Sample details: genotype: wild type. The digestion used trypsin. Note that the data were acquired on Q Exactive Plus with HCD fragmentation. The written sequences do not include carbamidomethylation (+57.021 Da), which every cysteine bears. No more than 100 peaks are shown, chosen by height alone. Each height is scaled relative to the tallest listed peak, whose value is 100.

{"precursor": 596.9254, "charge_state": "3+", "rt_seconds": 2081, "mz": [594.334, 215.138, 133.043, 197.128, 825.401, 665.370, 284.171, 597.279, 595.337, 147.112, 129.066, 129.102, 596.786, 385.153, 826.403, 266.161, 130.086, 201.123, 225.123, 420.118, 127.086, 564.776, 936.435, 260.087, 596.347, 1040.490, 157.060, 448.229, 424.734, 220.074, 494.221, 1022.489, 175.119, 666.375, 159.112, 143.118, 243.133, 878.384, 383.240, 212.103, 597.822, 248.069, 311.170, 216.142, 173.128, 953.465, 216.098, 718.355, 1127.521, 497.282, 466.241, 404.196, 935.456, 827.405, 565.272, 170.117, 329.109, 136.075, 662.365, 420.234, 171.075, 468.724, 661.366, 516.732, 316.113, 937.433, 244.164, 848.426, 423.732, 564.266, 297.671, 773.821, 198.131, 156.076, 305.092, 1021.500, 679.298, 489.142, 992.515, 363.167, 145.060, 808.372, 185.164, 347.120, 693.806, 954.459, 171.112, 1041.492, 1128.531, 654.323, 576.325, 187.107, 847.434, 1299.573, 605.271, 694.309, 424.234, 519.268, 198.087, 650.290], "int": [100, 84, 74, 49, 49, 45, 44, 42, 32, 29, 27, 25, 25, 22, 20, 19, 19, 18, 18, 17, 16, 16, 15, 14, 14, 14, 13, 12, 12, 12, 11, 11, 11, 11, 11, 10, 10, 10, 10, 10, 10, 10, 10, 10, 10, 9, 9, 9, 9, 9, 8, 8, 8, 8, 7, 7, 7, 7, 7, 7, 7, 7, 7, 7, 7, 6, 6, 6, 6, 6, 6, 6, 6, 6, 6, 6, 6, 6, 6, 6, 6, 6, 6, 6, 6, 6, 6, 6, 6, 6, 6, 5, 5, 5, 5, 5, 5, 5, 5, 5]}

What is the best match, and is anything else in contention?
1. EICSGN[Deamidated]SSQCAPNVHK, probability 95%

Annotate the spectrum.
129.102 y1-H2O+, 130.086 y1-NH3+, 133.043 immonium C(cam), 145.060 int(SG), 147.112 y1+, 198.087 int(SQ-H2O), 212.103 int(PN), 215.138 a2+, 216.098 int(SQ), 216.142 a2+ M+1, 220.074 int(CS-CO), 225.123 b2-H2O+, 243.133 b2+, 248.069 int(CS), 260.087 int(SGN[Deamidated]), 266.161 y2-H2O+, 284.171 y2+, 297.671 y5++, 305.092 int(CSG), 311.170 int(PNV), 347.120 int(SGN[Deamidated]S), 383.240 y3+, 385.153 b3-H2O+, 420.118 int(CSGN[Deamidated]), 448.229 int(PNVH), 468.724 y8-NH3++, 497.282 y4+, 564.266 y10++, 594.334 y5+, 595.337 y5+ M+1, 650.290 y12++, 665.370 y6+, 666.375 y6+ M+1, 693.806 y13++, 694.309 y13++ M+1, 773.821 y14++, 808.372 y7-NH3+, 825.401 y7+, 826.403 y7+ M+1, 827.405 y7+ M+2, 936.435 y8-NH3+, 937.433 y8-NH3+ M+1, 953.465 y8+, 1022.489 y9-H2O+, 1040.490 y9+, 1041.492 y9+ M+1, 1127.521 y10+, 1128.531 y10+ M+1, 1299.573 y12+

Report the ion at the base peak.
At m/z 594.334 the ion is y5+, which denotes the last 5 residues (PNVHK), charge 1+.

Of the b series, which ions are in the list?
b2.